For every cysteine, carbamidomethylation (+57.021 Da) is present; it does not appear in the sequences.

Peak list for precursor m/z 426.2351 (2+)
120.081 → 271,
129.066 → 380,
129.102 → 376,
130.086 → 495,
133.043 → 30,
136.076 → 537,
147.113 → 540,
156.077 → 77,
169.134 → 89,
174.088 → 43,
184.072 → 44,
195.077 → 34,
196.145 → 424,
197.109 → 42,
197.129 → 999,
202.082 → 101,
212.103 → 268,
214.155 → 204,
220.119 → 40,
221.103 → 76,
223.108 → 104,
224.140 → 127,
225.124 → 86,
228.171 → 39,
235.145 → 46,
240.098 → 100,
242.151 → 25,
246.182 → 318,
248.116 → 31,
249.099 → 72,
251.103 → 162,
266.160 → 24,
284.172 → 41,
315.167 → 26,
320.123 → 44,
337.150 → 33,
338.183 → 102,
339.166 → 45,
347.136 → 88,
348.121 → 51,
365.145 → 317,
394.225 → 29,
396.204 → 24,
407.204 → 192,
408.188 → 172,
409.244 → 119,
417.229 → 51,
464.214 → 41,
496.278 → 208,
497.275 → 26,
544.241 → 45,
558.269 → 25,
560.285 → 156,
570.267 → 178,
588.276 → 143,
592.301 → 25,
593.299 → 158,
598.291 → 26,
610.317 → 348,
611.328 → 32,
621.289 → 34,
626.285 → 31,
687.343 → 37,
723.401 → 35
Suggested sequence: QINSYVK (confidence 0.99)
PTMs: none
Calculated monoisotopic mass: 850.4549 Da
Precursor error: +0.9 ppm
Backbone bonds with an ion: 6 of 6
From protein: Corticosteroid-binding globulin (SERPINA6, P08185)
Position in protein: 169-175
Observed mass: 850.456 Da
Order not fixed by the main ion series: none
Peak labels: y1-H2O = 129.102 | y1-NH3 = 130.086 | imm(Y) = 136.076 | y1 = 147.113 | a2 = 214.155 | b2-H2O = 224.140 | b2-NH3 = 225.124 | y2-H2O = 228.171 | b2 = 242.151 | y2 = 246.182 | internal-INS = 315.167 | b3-H2O = 338.183 | b3-NH3 = 339.166 | internal-NSY-H2O = 347.136 | internal-NSY = 365.145 | y3 = 409.244 | parent-H2O++ = 417.229 | internal-NSYV = 464.214 | y4 = 496.278 | b5-H2O = 588.276 | y5-NH3 = 593.299 | y5 = 610.317 | b6-H2O = 687.343 | y6 = 723.401

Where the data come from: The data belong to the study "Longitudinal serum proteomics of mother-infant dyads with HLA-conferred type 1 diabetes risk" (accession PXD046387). The sample material stems from Homo sapiens. Serum diluted in 8 M urea, reduced (DTT), alkylated (IAA), trypsin digested, SepPak desalted; 500 ng on EASY-nLC 1200 with 40 cm C18 column, Q Exactive HF, data-dependent top-15 HCD. Recorded for this sample: material: serum; clinical group: HLA-conferred type 1 diabetes risk. The digestion used trypsin. The fragmentation method was HCD, and the measurements were made on Q Exactive HF.